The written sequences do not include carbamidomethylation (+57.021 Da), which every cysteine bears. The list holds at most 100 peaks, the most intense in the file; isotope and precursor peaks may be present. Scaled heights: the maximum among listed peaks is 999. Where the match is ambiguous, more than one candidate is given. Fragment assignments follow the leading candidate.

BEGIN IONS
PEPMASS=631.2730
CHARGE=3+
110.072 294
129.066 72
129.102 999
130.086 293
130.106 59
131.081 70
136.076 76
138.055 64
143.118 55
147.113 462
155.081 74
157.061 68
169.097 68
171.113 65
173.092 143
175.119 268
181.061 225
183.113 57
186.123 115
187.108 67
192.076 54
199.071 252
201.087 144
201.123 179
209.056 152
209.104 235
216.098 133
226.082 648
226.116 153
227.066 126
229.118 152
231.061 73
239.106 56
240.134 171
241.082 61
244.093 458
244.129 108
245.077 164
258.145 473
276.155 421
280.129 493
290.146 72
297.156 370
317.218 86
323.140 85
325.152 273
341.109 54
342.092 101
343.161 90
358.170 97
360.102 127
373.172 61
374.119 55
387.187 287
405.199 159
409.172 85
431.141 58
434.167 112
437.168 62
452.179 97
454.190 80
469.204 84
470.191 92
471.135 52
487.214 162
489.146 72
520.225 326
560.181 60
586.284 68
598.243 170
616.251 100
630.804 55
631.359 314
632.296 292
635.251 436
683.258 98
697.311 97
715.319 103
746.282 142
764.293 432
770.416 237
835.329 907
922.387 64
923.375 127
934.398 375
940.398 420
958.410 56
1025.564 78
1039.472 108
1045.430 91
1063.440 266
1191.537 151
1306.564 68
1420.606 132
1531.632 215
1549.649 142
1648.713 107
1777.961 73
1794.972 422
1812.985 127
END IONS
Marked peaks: 129.102 y1-H2O | 130.086 y1-NH3 | 130.106 y1-H2O isotope | 143.118 internal VA-CO | 147.113 y1 | 171.113 internal VA | 173.092 internal AE-CO | 201.087 internal AE | 201.123 internal VE-CO | 216.098 a2 | 226.082 b2-H2O | 227.066 b2-NH3 | 229.118 internal VE | 231.061 internal DD | 244.093 b2 | 244.129 internal DK | 245.077 internal ED | 258.145 y2-H2O | 276.155 y2 | 325.152 b3-H2O | 342.092 internal EDD-H2O | 343.161 b3 | 358.170 internal NDK | 360.102 internal EDD | 373.172 internal DKE | 374.119 internal DEE | 387.187 y3-H2O | 405.199 y3 | 431.141 internal AEDD | 454.190 b4-H2O | 487.214 internal ENDK | 489.146 internal EDDE | 520.225 y4 | 635.251 y5 | 683.258 b6-H2O | 746.282 y6-H2O | 764.293 y6 | 835.329 y7 | 934.398 y8 | 940.398 b8-H2O | 958.410 b8 | 1039.472 b9-H2O | 1045.430 y9-H2O | 1063.440 y9 | 1191.537 y10 | 1306.564 y11 | 1420.606 y12 | 1531.632 y13-H2O | 1549.649 y13 | 1648.713 y14
Candidate sequences:
1. ENVENDKEVAEDDEEK - secure, 99%
Mods: none; Formula: C75H118N20O37; Calculated mass: 1890.7967 Da; Precursor error: +0.3 ppm; Share of listed intensity explained: 62%; Bond coverage: 14 of 15; Organism: Spodoptera frugiperda

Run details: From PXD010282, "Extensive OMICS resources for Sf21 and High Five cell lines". Species in the dataset: Spodoptera frugiperda and Trichoplusia ni. The sample: strain: Sf21; material: cells; extract: tryptic peptides, high pH reversed-phase prefractionated; method: MaxQuant Andromeda peak list, HCD FTMS. Protease for the digest: trypsin. Processing: isotope clusters collapsed and converted to charge 1; other peaks left as measured.